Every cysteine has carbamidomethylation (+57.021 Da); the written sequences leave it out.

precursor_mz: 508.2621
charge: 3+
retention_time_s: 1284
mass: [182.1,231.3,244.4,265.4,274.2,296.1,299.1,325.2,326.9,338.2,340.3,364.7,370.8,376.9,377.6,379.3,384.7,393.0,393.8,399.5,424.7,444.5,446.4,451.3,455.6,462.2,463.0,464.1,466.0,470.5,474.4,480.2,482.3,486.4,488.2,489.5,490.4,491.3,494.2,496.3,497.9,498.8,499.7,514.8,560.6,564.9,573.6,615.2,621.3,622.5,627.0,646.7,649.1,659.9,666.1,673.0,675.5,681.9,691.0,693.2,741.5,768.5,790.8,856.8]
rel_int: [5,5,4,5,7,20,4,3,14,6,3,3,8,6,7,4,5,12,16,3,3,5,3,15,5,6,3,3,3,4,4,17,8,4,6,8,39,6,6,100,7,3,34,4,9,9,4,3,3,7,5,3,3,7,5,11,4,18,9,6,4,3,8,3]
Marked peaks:
  681.9 y14-H2O++
  480.2 b11++
  451.3 b10++
  564.9 b13-H2O++
  691.0 y14++
  693.2 y7+
Suggested sequence: AAETSVTVAAGSTTTR
Posterior probability: 90%
Chemical formula: C61H107N19O26
Calculated mass: 1521.7635 Da
Error: +0.7 ppm
Matched intensity: 13%
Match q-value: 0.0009

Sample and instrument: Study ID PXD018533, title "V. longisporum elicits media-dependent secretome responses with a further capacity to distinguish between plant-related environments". The material is from Verticillium longisporum. The peptides result from digestion with trypsin. The measurements used LTQ Orbitrap Velos as the mass spectrometer and CID for fragmentation. Low-resolution MS/MS; allow 0.5 m/z on fragment masses.